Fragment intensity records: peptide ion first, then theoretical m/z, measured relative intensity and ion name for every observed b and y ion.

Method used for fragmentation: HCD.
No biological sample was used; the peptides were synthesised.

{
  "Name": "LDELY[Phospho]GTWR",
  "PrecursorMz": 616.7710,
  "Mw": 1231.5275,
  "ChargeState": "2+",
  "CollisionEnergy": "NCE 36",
  "ms2": {"175.1190": [34, "y1"],"229.1183": [64, "b2"],"358.1609": [36, "b3"],"361.1983": [21, "y2"],"438.1942": [9, "y6^2"],"462.2459": [9, "y3"],"471.2449": [1, "b4"],"519.2674": [65, "y4"],"762.2971": [100, "y5"],"875.3811": [55, "y6"],"1004.4237": [12, "y7"],"1119.4507": [43, "y8"]}
}

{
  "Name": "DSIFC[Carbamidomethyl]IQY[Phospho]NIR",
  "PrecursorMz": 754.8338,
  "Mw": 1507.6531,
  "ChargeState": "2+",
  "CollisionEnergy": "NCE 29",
  "ms2": {"175.1190": [25, "y1"],"203.0663": [6, "b2"],"288.2030": [7, "y2"],"316.1503": [41, "b3"],"402.2459": [7, "y3"],"463.2187": [8, "b4"],"523.7281": [25, "y7^2"],"597.2623": [32, "y8^2"],"645.2756": [48, "y4"],"773.3342": [67, "y5"],"886.4183": [96, "y6"],"1046.4489": [95, "y7"],"1193.5173": [100, "y8"]}
}

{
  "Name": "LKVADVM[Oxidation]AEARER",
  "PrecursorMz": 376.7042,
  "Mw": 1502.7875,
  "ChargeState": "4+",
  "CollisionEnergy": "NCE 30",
  "ms2": {"175.1190": [25, "y1"],"242.1863": [11, "b2"],"264.1630": [3, "b5^2"],"266.1535": [36, "y4^2"],"304.1616": [5, "y2"],"326.4993": [2, "y8^3"],"330.6748": [9, "y5^2"],"341.2547": [7, "b3"],"366.1934": [100, "y6^2"],"412.2918": [5, "b4"],"439.7111": [62, "y7^2"],"489.2453": [8, "y8^2"],"527.3188": [23, "b5"],"531.2997": [3, "y4"],"546.7587": [6, "y9^2"],"582.2773": [13, "y10^2"],"626.3872": [8, "b6"],"631.8115": [4, "y11^2"],"660.3423": [1, "y5"]}
}

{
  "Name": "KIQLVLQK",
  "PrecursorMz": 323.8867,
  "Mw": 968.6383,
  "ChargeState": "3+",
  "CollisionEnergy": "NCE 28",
  "ms2": {"147.1128": [49, "y1"],"194.6314": [10, "y3^2"],"275.1714": [41, "y2"],"370.2449": [27, "b3"],"388.2554": [100, "y3"],"421.2789": [7, "y7^2"],"483.3289": [18, "b4"],"487.3239": [40, "y4"],"600.4079": [15, "y5"]}
}

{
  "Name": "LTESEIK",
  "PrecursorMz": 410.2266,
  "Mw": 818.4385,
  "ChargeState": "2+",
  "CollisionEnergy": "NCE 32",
  "ms2": {"147.1128": [23, "y1"],"215.1390": [17, "b2"],"260.1969": [67, "y2"],"389.2395": [6, "y3"],"431.2137": [4, "b4"],"476.2715": [47, "y4"],"560.2562": [6, "b5"],"605.3141": [56, "y5"],"706.3618": [100, "y6"]}
}

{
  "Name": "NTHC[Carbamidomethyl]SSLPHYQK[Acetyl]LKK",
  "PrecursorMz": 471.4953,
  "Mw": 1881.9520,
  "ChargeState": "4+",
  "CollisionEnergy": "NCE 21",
  "ms2": {"147.1128": [6, "y1"],"216.0979": [7, "b2"],"353.1568": [2, "b3"],"361.8818": [30, "y8^3"],"399.5765": [2, "y9^3"],"425.2633": [5, "y6^2"],"428.5872": [2, "y10^3"],"457.5979": [2, "y11^3"],"493.7927": [6, "y7^2"],"510.9414": [14, "y12^3"],"542.3191": [100, "y8^2"],"556.6277": [56, "y13^3"],"579.6227": [14, "b14^3"],"590.3103": [63, "y14^3"],"598.8611": [14, "y9^2"],"642.3771": [12, "y10^2"],"685.8932": [3, "y11^2"],"687.2515": [12, "b6"],"765.9085": [5, "y12^2"],"800.3356": [2, "b7"],"849.5193": [2, "y6"]}
}

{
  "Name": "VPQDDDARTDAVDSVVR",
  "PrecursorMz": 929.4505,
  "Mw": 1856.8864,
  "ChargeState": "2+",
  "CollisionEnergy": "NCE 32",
  "ms2": {"175.1190": [39, "y1"],"460.2878": [100, "y4"],"594.8202": [72, "y11^2"],"652.3337": [33, "y12^2"],"670.2679": [11, "b6"],"709.8472": [39, "y13^2"],"745.4203": [33, "y7"],"767.3606": [11, "y14^2"],"831.3899": [6, "y15^2"],"879.9163": [11, "y16^2"],"961.4949": [11, "y9"],"1113.4807": [17, "b10"],"1398.6132": [28, "b13"]}
}

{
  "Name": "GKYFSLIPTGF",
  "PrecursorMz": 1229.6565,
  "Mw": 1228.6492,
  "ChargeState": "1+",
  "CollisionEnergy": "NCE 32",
  "ms2": {"166.0863": [3, "y1"],"186.1237": [36, "b2"],"223.1077": [4, "y2"],"324.1554": [9, "y3"],"349.1870": [28, "b3"],"421.2082": [73, "y4"],"496.2554": [26, "b4"],"534.2922": [18, "y5"],"583.2875": [22, "b5"],"696.3715": [100, "b6"],"734.4083": [4, "y7"],"809.4556": [81, "b7"],"906.5084": [3, "b8"],"1007.5560": [2, "b9"],"1064.5775": [2, "b10"]}
}

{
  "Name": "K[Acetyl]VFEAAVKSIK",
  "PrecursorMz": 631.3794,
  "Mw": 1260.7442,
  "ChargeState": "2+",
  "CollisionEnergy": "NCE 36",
  "ms2": {"147.1128": [17, "y1"],"260.1969": [6, "y2"],"270.1812": [57, "b2"],"347.2289": [21, "y3"],"417.2496": [16, "b3"],"475.3239": [36, "y4"],"496.7924": [3, "y9^2"],"546.2922": [2, "b4"],"574.3923": [15, "y5"],"617.3293": [3, "b5"],"645.4294": [18, "y6"],"688.3665": [2, "b6"],"716.4665": [32, "y7"],"845.5091": [33, "y8"],"992.5775": [100, "y9"],"1091.6459": [15, "y10"]}
}

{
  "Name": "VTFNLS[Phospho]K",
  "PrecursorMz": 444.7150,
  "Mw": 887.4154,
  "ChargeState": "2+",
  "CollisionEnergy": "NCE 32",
  "ms2": {"147.1128": [33, "y1"],"201.1234": [100, "b2"],"314.1112": [12, "y2"],"427.1952": [4, "y3"],"462.2347": [10, "b4"],"541.2382": [9, "y4"],"688.3066": [24, "y5"],"789.3542": [28, "y6"]}
}

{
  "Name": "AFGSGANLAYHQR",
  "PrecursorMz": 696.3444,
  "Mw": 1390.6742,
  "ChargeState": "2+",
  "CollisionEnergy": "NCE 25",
  "ms2": {"175.1190": [11, "y1"],"219.1128": [14, "b2"],"276.1343": [7, "b3"],"303.1775": [18, "y2"],"363.1663": [3, "b4"],"420.1878": [2, "b5"],"440.2365": [33, "y3"],"486.7541": [4, "y8^2"],"491.2249": [8, "b6"],"515.2649": [16, "y9^2"],"558.7809": [29, "y10^2"],"587.2916": [100, "y11^2"],"603.2997": [40, "y4"],"605.2678": [4, "b7"],"660.8258": [36, "y12^2"],"674.3369": [51, "y5"],"718.3519": [8, "b8"],"787.4210": [20, "y6"],"789.3890": [8, "b9"],"901.4639": [33, "y7"],"952.4523": [7, "b10"],"972.5010": [13, "y8"],"1029.5225": [27, "y9"],"1089.5112": [13, "b11"],"1116.5544": [11, "y10"],"1173.5759": [44, "y11"],"1217.5698": [4, "b12"]}
}

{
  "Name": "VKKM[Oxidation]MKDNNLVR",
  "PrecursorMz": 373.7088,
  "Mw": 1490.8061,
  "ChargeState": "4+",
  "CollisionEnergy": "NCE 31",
  "ms2": {"175.1190": [33, "y1"],"194.1394": [3, "y3^2"],"228.1707": [4, "b2"],"274.1874": [100, "y2"],"331.1736": [3, "b8^3"],"387.2714": [40, "y3"],"422.2215": [6, "y10^3"],"429.7432": [2, "y7^2"],"439.2354": [4, "b7^2"],"464.9199": [11, "y11^3"],"496.2568": [15, "b8^2"],"501.3144": [7, "y4"],"553.2783": [5, "b9^2"],"568.7812": [5, "y9^2"],"615.3573": [4, "y5"],"632.8287": [9, "y10^2"],"730.3842": [5, "y6"],"858.4792": [2, "y7"]}
}

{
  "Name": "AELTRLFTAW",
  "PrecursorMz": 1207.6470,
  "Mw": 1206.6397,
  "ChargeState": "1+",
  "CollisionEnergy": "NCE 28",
  "ms2": {"201.0870": [5, "b2"],"205.0972": [3, "y1"],"276.1343": [3, "y2"],"314.1711": [9, "b3"],"415.2187": [9, "b4"],"524.2504": [3, "y4"],"571.3198": [42, "b5"],"637.3344": [3, "y5"],"684.4039": [13, "b6"],"793.4355": [7, "y6"],"831.4723": [9, "b7"],"894.4832": [7, "y7"],"932.5200": [17, "b8"],"1003.5571": [50, "b9"],"1007.5673": [100, "y8"]}
}